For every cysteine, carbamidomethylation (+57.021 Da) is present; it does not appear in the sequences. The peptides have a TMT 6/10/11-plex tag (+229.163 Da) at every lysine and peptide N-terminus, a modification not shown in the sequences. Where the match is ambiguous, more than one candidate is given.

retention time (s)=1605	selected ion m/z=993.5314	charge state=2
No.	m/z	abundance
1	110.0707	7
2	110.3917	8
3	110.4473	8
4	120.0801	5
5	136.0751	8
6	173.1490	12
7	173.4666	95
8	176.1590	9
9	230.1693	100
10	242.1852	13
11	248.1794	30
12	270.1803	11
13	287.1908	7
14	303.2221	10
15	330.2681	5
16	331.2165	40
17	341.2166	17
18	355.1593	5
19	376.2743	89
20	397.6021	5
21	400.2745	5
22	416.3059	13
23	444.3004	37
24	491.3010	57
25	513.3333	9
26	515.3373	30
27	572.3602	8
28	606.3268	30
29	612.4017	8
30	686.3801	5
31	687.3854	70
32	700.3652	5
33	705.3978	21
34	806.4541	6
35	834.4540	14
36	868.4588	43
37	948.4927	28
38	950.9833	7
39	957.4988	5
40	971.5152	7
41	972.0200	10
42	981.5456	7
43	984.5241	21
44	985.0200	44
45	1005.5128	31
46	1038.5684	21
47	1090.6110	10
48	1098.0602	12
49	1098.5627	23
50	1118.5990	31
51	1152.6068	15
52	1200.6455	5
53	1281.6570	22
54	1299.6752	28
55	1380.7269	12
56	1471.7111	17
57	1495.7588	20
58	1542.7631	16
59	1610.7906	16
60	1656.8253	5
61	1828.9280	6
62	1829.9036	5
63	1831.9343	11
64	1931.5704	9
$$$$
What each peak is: 376.2743 [y1] | 491.3010 [y2] | 606.3268 [y3] | 705.3978 [y4] | 868.4588 [y5] | 981.5456 [y6] | 1038.5684 [y7] | 1152.6068 [y8] | 1299.6752 [y9] | 1471.7111 [y11] | 1542.7631 [y12] | 331.2165 [b1] | 444.3004 [b2] | 515.3373 [b3] | 572.3602 [b4] | 687.3854 [b5] | 834.4540 [b6] | 948.4927 [b7] | 1005.5128 [b8] | 1118.5990 [b9] | 1281.6570 [b10] | 1380.7269 [b11] | 1495.7588 [b12] | 1610.7906 [b13] | 303.2221 [a1] | 416.3059 [a2] | 806.4541 [a6] | 1090.6110 [a9] | 984.5241 [p-H2O^2+] | 985.0200 [p-NH3^2+] | 120.0801 [F immonium] | 136.0751 [Y immonium] | 230.1693 [whole tag]
Peptide: TIAGDFNGIYVDDK
Match probability: 0.99
Mods: only the fixed ones; Formula: C84[13C]8H142N18[15N]2O28; Calculated monoisotopic mass: 1985.0512 Da; Share of listed intensity explained: 71%; Backbone bonds with an ion: 13 of 13; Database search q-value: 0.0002; Source protein: Putative ATP-binding cassette (ABC) transporter protein (CTHT_0046530, G0S9N5); Position in protein: 245-258; Observed mass: 1985.048 Da; Order not fixed by the main ion series: none

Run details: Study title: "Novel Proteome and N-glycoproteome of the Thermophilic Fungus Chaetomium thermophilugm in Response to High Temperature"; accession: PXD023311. Sample species: Thermochaetoides thermophila. Sample details: strain: CGMCC 3.17990; material: mycelium; medium: CCM medium; time: 3 days growth; temperature: 30, 50 and 55 °C mixed in one TMT set; fraction: 14. Proteolysis was carried out with trypsin. Acquired on Q Exactive Plus with HCD.